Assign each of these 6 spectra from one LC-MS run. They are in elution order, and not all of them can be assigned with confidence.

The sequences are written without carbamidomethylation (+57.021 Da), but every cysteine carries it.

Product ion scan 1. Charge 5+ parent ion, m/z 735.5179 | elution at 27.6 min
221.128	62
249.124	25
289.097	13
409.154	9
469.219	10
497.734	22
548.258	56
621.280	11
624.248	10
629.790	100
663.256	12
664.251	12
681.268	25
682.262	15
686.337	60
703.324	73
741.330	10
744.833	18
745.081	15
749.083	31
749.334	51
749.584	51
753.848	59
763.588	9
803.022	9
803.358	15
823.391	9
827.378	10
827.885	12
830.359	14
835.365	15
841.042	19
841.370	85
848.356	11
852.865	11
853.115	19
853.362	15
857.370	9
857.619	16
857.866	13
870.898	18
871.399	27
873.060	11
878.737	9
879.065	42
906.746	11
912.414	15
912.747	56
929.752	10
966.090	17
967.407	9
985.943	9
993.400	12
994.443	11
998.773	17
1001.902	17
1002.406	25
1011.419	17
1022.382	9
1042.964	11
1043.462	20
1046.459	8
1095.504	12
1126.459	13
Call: TFCQSGPCTINNAHN[Deamidated]TESFTFYTGNHPHNYR
Confidence in the match: very low
Not ruled out: TFCQSGPCTIN[Deamidated]NAHNTESFTFYTGNHPHNYR (very low); TFCQSGPCTINN[Deamidated]AHNTESFTFYTGNHPHNYR (very low)
Localization is not certain.
Peak annotations (first sequence): 629.790: y10++, 841.370: y21+++, 703.324: y11++, 221.128: a2+, 686.337: y5+, 753.848: y12++, 548.258: y9++, 912.747: y23+++, 879.065: y22+++, 871.399: y14++ isotope, 1002.406: b18-NH3++, 681.268: b6+, 249.124: b2+, 497.734: y8++, 1043.462: y17++, 870.898: y14++, 1001.902: b18-H2O++, 966.090: y24+++, 803.358: y20+++, 1126.459: b20-NH3++, 289.097: int. CQ, 827.885: y13++ isotope, 1095.504: y9+, 663.256: b6-H2O+, 621.280: y10-NH3++, 624.248: b5+, 469.219: y7++, 827.378: y13++, 823.391: y6+, 985.943: y16++, 1022.382: b9-NH3+, 409.154: b3+, 1046.459: y27+++

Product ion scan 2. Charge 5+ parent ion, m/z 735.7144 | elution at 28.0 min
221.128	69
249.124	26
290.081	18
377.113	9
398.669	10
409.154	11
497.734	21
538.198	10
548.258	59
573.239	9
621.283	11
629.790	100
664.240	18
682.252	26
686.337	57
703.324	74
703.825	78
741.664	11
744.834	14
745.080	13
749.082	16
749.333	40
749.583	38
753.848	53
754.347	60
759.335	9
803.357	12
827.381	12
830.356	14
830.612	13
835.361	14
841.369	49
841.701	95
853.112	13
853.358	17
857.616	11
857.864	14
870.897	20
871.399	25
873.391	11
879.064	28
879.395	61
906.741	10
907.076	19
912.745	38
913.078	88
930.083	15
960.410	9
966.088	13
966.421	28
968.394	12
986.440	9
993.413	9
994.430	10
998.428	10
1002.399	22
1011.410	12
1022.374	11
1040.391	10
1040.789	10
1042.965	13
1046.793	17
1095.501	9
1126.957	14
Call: TFCQ[Deamidated]SGPCTIN[Deamidated]NAHNTESFTFYTGNHPHNYR
Confidence in the match: low
Not ruled out: TFCQ[Deamidated]SGPCTINN[Deamidated]AHNTESFTFYTGNHPHNYR (low)
Localization is not certain.
Peak annotations (first sequence): 629.790: y10++, 841.701: y21+++ isotope, 913.078: y23+++ isotope, 703.825: y11++ isotope, 703.324: y11++, 221.128: a2+, 879.395: y22+++ isotope, 754.347: y12++ isotope, 548.258: y9++, 686.337: y5+, 753.848: y12++, 841.369: y21+++, 912.745: y23+++, 966.421: y24+++ isotope, 879.064: y22+++, 682.252: b6+, 249.124: b2+, 871.399: y14++ isotope, 1002.399: b18-H2O++, 497.734: y8++, 870.897: y14++, 664.240: b6-H2O+, 290.081: int. CQ[Deamidated], 1126.957: b20-NH3++, 1042.965: y17++, 966.088: y24+++, 827.381: y13++, 1011.410: b18++, 409.154: b3+, 1022.374: b9-H2O+, 1040.391: b9+, 538.198: b4+, 1095.501: y9+, 377.113: int. CQ[Deamidated]S

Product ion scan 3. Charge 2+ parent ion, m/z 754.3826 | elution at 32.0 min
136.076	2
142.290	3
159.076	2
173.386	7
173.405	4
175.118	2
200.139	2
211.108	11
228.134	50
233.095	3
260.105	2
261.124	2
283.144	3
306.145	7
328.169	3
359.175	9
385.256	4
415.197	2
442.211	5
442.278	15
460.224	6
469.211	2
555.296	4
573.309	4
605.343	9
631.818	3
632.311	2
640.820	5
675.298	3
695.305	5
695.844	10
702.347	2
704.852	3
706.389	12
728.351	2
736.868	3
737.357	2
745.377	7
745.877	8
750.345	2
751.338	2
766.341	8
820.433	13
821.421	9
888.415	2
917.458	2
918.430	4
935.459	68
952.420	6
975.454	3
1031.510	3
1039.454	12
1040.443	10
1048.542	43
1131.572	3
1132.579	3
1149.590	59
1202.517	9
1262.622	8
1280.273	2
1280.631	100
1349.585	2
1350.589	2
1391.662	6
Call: VQMTLN[Deamidated]NTYGPLR
Confidence in the match: fairly high
Not ruled out: VQMTLNN[Deamidated]TYGPLR (very low)
Localization is not certain.
Peak annotations (first sequence): 1280.631: y11+, 935.459: y8+, 1149.590: y10+, 228.134: b2+, 1048.542: y9+, 442.278: y4+, 820.433: y7+, 706.389: y6+, 211.108: b2-NH3+, 695.844: y12-H2O++, 359.175: b3+, 605.343: y5+, 745.877: p-NH3++, 1262.622: y11-H2O+, 745.377: p-H2O++, 1391.662: y12-NH3+, 460.224: b4+, 640.820: y11++, 442.211: b4-H2O+, 918.430: y8-NH3+, 385.256: y3+, 555.296: b5-H2O+, 573.309: b5+, 1132.579: y10-H2O+ isotope, 704.852: y12++, 233.095: int. MT, 631.818: y11-H2O++, 1031.510: y9-NH3+, 1131.572: y10-H2O+, 175.118: y1+, 200.139: a2+, 260.105: int. QM, 632.311: y11-NH3++, 136.076: imm(Y)

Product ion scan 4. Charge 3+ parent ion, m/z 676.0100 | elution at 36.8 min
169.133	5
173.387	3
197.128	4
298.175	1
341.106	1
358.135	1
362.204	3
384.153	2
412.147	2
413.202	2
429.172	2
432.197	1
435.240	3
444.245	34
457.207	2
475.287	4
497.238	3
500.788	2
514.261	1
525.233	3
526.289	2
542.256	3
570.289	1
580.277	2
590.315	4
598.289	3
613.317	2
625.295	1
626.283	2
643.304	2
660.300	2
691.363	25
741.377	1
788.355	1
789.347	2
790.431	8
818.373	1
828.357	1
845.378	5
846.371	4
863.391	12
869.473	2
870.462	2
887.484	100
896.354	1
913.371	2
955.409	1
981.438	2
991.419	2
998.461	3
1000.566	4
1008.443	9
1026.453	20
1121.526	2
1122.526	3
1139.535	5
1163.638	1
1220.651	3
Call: AGN[Deamidated]NAITYGYLPVTDLSQK
Confidence in the match: low
Not ruled out: AGNN[Deamidated]AITYGYLPVTDLSQK (very low)
Localization is not certain.
Peak annotations (first sequence): 887.484: y8+, 444.245: y8++, 691.363: y6+, 1026.453: b10+, 863.391: b9+, 1008.443: b10-H2O+, 790.431: y7+, 169.133: int. PV-CO, 845.378: b9-H2O+, 1139.535: b11+, 590.315: y5+, 475.287: y4+, 846.371: b9-NH3+, 197.128: int. PV, 1000.566: y9+, 362.204: y3+, 1122.526: b11-H2O+ isotope, 497.238: int. YGYL, 998.461: a10+, 542.256: b6+, 525.233: b6-NH3+, 1220.651: y11+, 435.240: y8-H2O++, 413.202: int. PVTD, 500.788: y9++, 1121.526: b11-H2O+, 869.473: y8-H2O+, 412.147: b5-NH3+, 870.462: y8-NH3+, 384.153: int. YGY, 643.304: b7+, 626.283: b7-NH3+, 613.317: int. PVTDLS, 429.172: b5+, 526.289: int. PVTDL, 789.347: b8-NH3+, 625.295: b7-H2O+, 1163.638: y10+, 298.175: int. PVT, 788.355: b8-H2O+, 358.135: b4+, 341.106: b4-NH3+, 514.261: a6+

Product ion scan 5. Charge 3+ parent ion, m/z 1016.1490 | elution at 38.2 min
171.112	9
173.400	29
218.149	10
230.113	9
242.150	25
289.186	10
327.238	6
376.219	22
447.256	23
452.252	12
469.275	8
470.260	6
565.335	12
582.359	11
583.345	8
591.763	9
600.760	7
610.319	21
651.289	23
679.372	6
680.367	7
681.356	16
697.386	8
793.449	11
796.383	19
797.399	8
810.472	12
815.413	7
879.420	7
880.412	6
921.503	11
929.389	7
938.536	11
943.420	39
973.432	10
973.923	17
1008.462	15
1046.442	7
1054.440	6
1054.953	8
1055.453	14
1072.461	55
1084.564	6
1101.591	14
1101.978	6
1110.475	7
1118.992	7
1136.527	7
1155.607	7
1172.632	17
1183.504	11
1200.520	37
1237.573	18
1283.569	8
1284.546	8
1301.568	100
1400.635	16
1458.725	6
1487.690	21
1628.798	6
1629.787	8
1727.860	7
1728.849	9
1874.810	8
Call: GLALN[Deamidated]LNLQYAN[Deamidated]GNTSVTQEM[Oxidation]DAYASAAK
Confidence in the match: medium
Not ruled out: GLALN[Deamidated]LNLQYANGN[Deamidated]TSVTQEM[Oxidation]DAYASAAK (very low); GLALNLN[Deamidated]LQYAN[Deamidated]GNTSVTQEM[Oxidation]DAYASAAK (very low)
Localization is not certain.
Peak annotations (first sequence): 1301.568: y12+, 1072.461: y10+, 943.420: y9+, 1200.520: y11+, 242.150: b3+, 447.256: y5+, 651.289: y12++, 376.219: y4+, 610.319: y6+, 796.383: y8+, 1237.573: y12-CH4SO+, 1172.632: b11+, 681.356: y7+, 1400.635: y13+, 1008.462: y10-CH4SO+, 1101.591: b10+, 1055.453: y20++ isotope, 452.252: b5-H2O+, 565.335: b6-H2O+, 810.472: b8+, 921.503: b9-NH3+, 793.449: b8-NH3+, 938.536: b9+, 1183.504: y11-NH3+, 289.186: y3+, 218.149: y2+, 973.432: y19++, 230.113: int. TQ, 1728.849: b17-NH3+, 591.763: y11-H2O++, 171.112: b2+, 1284.546: y12-NH3+, 1054.953: y20++, 469.275: int. LNLQ, 697.386: b7+, 1629.787: b16-NH3+, 1283.569: y12-H2O+, 583.345: b6+, 1874.810: y18+, 1155.607: b11-NH3+, 1727.860: b17-H2O+, 600.760: y11++, 1118.992: y21++, 1110.475: y21-NH3++, 879.420: y9-CH4SO+, 929.389: y18-NH3++, 1136.527: y11-CH4SO+, 1046.442: y20-NH3++, 680.367: b7-NH3+, 470.260: b5+, 1458.725: b14+, 679.372: b7-H2O+, 1084.564: b10-NH3+, 1628.798: b16-H2O+

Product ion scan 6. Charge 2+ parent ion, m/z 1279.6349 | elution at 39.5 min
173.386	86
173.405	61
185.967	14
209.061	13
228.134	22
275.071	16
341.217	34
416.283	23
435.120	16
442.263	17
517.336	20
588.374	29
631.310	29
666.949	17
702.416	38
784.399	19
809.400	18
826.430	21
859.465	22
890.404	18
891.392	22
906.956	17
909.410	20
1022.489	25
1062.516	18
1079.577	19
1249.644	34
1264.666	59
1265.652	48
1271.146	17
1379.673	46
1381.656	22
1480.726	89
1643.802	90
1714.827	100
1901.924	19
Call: NLLTSESVAYTN[Deamidated]GQN[Deamidated]YVNATGLVK
Confidence in the match: medium
Not ruled out: NLLTSESVAYTNGQ[Deamidated]N[Deamidated]YVNATGLVK (very low); NLLTSESVAYTN[Deamidated]GQ[Deamidated]NYVNATGLVK (very low)
Localization is not certain.
Peak annotations (first sequence): 1714.827: y16+, 1643.802: y15+, 1480.726: y14+, 1264.666: y12+, 1379.673: y13+, 702.416: y7+, 341.217: b3+, 588.374: y6+, 416.283: y4+, 228.134: b2+, 826.430: b8-H2O+, 517.336: y5+, 1079.577: y10+, 442.263: b4+, 1271.146: p-NH3++

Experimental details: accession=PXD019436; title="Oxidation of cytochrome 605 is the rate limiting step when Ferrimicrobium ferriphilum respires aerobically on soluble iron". Sample source (organism): Ferrimicrobium acidiphilum DSM 19497. Sample details: run type: fraction series; strain: DSM 19497; material: cells; fraction: basic reverse phase fraction 10. Digestion of the proteins employed trypsin. Acquisition: HCD on Orbitrap Fusion.